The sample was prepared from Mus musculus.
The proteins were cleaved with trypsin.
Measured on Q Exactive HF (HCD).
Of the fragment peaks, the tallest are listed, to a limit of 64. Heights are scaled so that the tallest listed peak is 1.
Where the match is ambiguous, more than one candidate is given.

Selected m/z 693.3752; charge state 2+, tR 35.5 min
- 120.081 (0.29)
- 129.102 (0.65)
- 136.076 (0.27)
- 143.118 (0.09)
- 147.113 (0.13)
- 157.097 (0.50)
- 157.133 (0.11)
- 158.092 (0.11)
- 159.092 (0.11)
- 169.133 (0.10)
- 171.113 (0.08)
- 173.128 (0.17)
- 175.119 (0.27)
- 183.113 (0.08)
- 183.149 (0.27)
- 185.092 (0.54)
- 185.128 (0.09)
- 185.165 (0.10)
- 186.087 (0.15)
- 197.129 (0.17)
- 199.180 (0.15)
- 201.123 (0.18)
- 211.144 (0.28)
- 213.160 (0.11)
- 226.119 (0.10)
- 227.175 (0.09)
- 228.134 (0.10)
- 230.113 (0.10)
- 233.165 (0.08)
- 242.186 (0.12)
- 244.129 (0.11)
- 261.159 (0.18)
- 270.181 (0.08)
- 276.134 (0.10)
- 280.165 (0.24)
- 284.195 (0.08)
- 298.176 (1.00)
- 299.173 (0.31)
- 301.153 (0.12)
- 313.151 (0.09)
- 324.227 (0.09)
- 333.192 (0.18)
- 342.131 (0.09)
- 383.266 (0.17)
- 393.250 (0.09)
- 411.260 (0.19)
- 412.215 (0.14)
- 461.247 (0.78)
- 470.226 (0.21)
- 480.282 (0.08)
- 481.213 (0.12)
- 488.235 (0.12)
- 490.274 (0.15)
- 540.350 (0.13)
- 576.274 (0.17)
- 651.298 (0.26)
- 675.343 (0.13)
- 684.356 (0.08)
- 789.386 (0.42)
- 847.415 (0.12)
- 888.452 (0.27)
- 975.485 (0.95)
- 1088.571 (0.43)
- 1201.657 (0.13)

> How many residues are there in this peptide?
It contains 13 residues.

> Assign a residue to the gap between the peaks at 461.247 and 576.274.
Observed difference: 115.027. Matching residue: aspartate (D). Residue mass: 115.027.

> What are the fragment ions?
157.10: a2; 158.09: y1-NH3; 173.13: int. LS-CO; 175.12: y1; 183.11: int. LS-H2O; 183.15: int. PL-CO; 185.09: b2; 199.18: int. LL-CO; 201.12: int. LS; 211.14: int. PL; 227.18: int. LL; 230.11: int. TQ; 270.18: a3; 280.17: b3-H2O; 298.18: b3; 301.15: int. SVN; 324.23: int. PLL; 383.27: a4; 393.25: b4-H2O; 411.26: b4; 461.25: y4; 480.28: b5-H2O; 576.27: y5; 675.34: y6; 789.39: y7; 888.45: y8; 975.49: y9; 1088.57: y10; 1201.66: y11

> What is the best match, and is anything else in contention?
SPLLSVNVDGTQR [99%]

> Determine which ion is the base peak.
m/z 298.176: b3, the first 3 residues (SPL), charge 1+.